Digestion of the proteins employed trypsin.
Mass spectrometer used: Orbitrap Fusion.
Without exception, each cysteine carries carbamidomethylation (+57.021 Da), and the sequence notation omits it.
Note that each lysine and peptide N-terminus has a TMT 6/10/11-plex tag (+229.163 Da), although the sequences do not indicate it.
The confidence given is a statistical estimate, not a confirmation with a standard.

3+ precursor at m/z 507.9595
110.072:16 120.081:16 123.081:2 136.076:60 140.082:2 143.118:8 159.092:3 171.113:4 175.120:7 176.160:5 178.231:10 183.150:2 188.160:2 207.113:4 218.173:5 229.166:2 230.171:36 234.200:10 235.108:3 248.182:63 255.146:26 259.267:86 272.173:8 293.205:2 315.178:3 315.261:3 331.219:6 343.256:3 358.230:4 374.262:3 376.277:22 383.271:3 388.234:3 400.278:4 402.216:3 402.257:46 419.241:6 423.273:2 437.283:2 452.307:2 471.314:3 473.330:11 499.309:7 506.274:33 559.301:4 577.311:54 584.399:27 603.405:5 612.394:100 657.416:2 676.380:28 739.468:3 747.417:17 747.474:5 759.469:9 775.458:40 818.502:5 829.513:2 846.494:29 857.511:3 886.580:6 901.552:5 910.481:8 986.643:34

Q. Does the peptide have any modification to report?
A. No, none.

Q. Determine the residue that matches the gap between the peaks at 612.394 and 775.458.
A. The step is 163.064; tyrosine (Y) has residue mass 163.063 and matches it.

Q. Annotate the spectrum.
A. 175.12 -> y1 | 272.17 -> y2 | 419.24 -> y3 | 506.27 -> y4 | 577.31 -> y5 | 676.38 -> y6 | 747.42 -> y7 | 910.48 -> y8 | 331.22 -> b1 | 402.26 -> b2 | 499.31 -> b3 | 612.39 -> b4 | 775.46 -> b5 | 846.49 -> b6 | 255.15 -> y2-NH3 | 402.22 -> y3-NH3 | 559.30 -> y5-H2O | 374.26 -> a2 | 471.31 -> a3 | 584.40 -> a4 | 818.50 -> a6 | 143.12 -> internal-AV-CO | 171.11 -> internal-AV | 207.11 -> internal-YA-CO | 235.11 -> internal-YA | 120.08 -> F immonium | 136.08 -> Y immonium | 230.17 -> whole tag

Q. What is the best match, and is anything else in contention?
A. TAPLYAVASFPR
Conf.: confident, 99%

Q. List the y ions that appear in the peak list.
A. y1, y2, y3, y4, y5, y6, y7 and y8.